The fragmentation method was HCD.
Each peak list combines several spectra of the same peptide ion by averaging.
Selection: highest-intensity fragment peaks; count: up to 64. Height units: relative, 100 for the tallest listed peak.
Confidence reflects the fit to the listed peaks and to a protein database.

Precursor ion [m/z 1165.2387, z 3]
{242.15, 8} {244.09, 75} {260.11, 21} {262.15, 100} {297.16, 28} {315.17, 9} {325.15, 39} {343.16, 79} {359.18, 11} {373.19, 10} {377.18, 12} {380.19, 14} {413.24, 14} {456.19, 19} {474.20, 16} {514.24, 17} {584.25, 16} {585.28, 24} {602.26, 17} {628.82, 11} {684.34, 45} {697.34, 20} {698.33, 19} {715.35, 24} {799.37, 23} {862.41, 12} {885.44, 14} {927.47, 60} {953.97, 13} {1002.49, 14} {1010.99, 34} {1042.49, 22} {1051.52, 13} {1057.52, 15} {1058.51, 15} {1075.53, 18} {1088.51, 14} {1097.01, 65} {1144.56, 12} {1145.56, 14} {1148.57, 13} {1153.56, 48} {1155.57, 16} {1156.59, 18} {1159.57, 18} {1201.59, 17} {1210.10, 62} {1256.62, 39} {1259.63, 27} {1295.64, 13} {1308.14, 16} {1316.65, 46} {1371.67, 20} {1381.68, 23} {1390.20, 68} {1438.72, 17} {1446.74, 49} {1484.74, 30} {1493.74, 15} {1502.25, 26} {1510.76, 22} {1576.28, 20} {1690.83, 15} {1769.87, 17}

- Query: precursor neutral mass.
  Taking the proton mass 1.00728 off the m/z and then multiplying by 3 gives 3492.694 Da.

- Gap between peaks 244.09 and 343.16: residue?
  Taking the difference yields 99.07, in agreement with valine (V), residue mass 99.07.

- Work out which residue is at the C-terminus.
  Residue: arginine (R).

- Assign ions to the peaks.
  262.15: y2, 377.18: y3, 514.24: y4, 585.28: y5, 684.34: y6, 799.37: y7, 927.47: y8, 1042.49: y9, 1155.57: y10, 1256.62: y11, 628.82: y11++, 1371.67: y12, 1484.74: y13, 1769.87: y16, 885.44: y16++, 953.97: y17++, 1010.99: y18++, 1097.01: y20++, 1153.56: y21++, 1210.10: y22++, 1259.63: y23++, 1316.65: y24++, 1390.20: y25++, 1446.74: y26++, 1510.76: y27++, 1576.28: y28++, 244.09: b2, 343.16: b3, 474.20: b4, 602.26: b5, 715.35: b6, 862.41: b7, 1075.53: b9, 1144.56: y21-H2O++, 1201.59: y22-NH3++, 1308.14: y24-NH3++, 1381.68: y25-NH3++, 1502.25: y27-NH3++, 325.15: b3-H2O, 456.19: b4-H2O, 584.25: b5-H2O, 697.34: b6-H2O, 698.33: b6-NH3, 1057.52: b9-H2O, 315.17: a3, 1159.57: prec-NH3+++, 242.15: int. QL, 260.11: int. MQ, 359.18: int. VMQ, 373.19: int. MQL, 1058.51: b9-H2O 13C, 1156.59: y10 13C

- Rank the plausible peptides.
  ENVMQLFNVLLGDNHGLDIDTLDKDVAHDSR
Reliability: 0.99

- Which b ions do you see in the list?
  b2, b3, b4, b5, b6, b7 and b9.

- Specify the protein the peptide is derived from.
  Glycine dehydrogenase (decarboxylating) (gcvP, P33195), residues 431 to 461.

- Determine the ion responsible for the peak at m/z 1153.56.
  The peak at m/z 1153.56 is assigned to y21++, which represents the last 21 residues (LGDNHGLDIDTLDKDVAHDSR), charge 2+.

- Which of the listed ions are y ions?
  y2, y3, y4, y5, y6, y7, y8, y9, y10, y11, y12, y13, y16, y17, y18, y20, y21, y22, y23, y24, y25, y26, y27 and y28.